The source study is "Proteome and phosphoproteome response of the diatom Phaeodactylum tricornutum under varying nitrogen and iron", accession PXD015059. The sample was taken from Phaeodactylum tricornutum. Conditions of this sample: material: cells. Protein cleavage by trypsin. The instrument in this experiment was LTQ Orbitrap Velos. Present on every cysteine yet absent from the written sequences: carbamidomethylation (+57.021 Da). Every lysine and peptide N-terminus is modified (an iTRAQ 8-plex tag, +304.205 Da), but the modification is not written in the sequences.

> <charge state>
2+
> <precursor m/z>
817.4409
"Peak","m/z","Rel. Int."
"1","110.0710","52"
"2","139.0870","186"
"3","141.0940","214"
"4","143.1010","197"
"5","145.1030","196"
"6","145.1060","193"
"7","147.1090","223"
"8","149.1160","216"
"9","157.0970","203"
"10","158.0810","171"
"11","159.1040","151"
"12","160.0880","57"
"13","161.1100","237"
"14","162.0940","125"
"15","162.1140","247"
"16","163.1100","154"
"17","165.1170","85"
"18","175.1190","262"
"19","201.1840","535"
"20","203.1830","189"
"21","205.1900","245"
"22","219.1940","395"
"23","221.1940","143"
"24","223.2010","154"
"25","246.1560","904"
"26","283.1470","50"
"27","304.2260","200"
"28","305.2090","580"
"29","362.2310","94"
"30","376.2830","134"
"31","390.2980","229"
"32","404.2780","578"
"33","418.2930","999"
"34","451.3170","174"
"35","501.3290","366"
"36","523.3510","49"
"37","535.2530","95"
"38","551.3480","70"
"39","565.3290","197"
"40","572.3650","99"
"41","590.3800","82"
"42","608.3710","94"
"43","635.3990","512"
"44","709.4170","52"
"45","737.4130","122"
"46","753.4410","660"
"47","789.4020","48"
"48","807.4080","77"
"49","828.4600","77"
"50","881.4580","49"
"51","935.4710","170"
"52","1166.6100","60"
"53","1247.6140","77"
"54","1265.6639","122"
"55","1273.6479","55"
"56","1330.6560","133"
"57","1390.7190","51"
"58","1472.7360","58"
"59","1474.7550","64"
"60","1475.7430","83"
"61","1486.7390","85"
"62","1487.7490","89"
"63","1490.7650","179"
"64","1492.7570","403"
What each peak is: 451.32 [y1], 635.40 [y3], 404.28 [b1], 551.35 [b2], 608.37 [b3], 737.41 [b4], 935.47 [b6-CH4SO], 376.28 [a1], 523.35 [a2], 709.42 [a4], 305.21 [whole tag]
Sequence: VFGEM[Oxidation]DPSK 90%
Modifications: oxidation on M5; Molecular formula: C58[13C]14H116N16[15N]2O22S; Precursor mass error: +1.8 ppm; Share of listed intensity explained: 19%; Bonds covered: 6 of 8; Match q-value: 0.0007; Protein's organism: Phaeodactylum tricornutum; Measured neutral mass: 1632.867 Da